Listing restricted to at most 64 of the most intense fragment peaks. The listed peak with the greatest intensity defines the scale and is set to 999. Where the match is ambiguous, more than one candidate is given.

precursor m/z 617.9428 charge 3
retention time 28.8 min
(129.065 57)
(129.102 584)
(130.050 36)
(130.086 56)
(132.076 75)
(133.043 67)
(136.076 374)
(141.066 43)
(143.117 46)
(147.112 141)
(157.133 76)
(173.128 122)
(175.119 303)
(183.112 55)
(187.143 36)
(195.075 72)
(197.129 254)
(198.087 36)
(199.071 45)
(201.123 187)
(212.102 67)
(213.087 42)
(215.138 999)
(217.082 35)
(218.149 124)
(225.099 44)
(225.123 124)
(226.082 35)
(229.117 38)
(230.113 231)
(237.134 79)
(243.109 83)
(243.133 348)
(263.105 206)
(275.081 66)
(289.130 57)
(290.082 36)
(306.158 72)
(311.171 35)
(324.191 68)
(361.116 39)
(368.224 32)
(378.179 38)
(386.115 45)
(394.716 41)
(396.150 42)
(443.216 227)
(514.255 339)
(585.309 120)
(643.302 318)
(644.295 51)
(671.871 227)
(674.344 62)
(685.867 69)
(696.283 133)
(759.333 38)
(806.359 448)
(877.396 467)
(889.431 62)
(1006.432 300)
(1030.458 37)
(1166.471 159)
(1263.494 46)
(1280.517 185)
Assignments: 175.12 is y1, 306.16 is y2, 443.22 is y3, 514.26 is y4, 643.30 is y5, 806.36 is y6, 877.40 is y7, 1006.43 is y8, 1166.47 is y9, 1280.52 is y10, 243.13 is b2, 289.13 is y2-NH3, 1263.49 is y10-NH3, 696.28 is y11-NH3^2+, 225.12 is b2-H2O, 324.19 is b3-H2O, 215.14 is a2, 173.13 is int(VT-CO), 183.11 is int(VT-H2O), 201.12 is int(VT), 212.10 is int(TQ-H2O), 230.11 is int(TQ), 243.11 is int(QN), 275.08 is int(NC[+57.0215]), 290.08 is int(C[+57.0215]E), 361.12 is int(C[+57.0215]EA), 133.04 is imm. C(cam), 136.08 is imm. Y
Peptide matches:
1. ELVTQNC[+57.0215]EAYEAHMR with an M+1 precursor (confidence 90%)
Mods: carbamidomethylation on C7
Elemental formula: C76H119N23O27S2
Monoisotopic mass: 1849.8087 Da
Source protein: Selenocysteine lyase (SCLY, Q96I15)
Taxon: Homo sapiens
Measured neutral mass: 1850.807 Da (M+1 peak)

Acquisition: The material is from Homo sapiens. Sample details: clinical group: rheumatoid arthritis; material: CD4+ T cells; treatment: tocilizumab; time: 4 months; method: LC-MS/MS Q Exactive. Which fragmentation method? HCD.